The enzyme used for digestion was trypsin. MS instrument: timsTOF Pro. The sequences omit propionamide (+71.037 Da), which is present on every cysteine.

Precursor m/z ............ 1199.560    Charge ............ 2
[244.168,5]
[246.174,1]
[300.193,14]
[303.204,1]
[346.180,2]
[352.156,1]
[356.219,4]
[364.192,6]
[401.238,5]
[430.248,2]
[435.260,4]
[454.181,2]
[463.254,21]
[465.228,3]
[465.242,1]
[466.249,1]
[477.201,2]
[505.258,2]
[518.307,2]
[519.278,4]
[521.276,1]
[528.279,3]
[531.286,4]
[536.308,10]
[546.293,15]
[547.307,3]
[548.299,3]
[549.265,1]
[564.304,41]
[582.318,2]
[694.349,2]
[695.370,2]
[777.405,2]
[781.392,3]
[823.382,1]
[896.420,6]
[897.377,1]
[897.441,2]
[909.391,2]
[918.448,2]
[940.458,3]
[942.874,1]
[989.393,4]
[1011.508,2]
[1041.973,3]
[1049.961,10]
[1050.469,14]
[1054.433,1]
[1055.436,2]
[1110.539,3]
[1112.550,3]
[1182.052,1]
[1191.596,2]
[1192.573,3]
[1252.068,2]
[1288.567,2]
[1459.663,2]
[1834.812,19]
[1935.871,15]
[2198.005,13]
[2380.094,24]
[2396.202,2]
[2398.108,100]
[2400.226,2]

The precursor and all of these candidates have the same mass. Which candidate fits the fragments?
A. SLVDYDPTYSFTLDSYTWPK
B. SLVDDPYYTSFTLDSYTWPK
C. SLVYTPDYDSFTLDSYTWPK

SLVYTPDYDSFTLDSYTWPK, candidate C.

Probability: 0.99
Labelled peaks:
* 2398.108 = p
* 564.304 = b5
* 463.254 = b4
* 1834.812 = y15
* 1935.871 = y16
* 546.293 = b5-H2O
* 300.193 = b3
* 1050.469 = y17^2 isotope
* 2198.005 = y18
* 1049.961 = y17^2
* 536.308 = a5
* 896.420 = y7
* 244.168 = y2
* 531.286 = y4
* 435.260 = a4
* 1110.539 = y9
* 781.392 = y6
* 430.248 = y3
* 1288.567 = b11
* 477.201 = internal YTPD
* 1459.663 = y12
* 694.349 = y5
* 909.391 = y15-NH3^2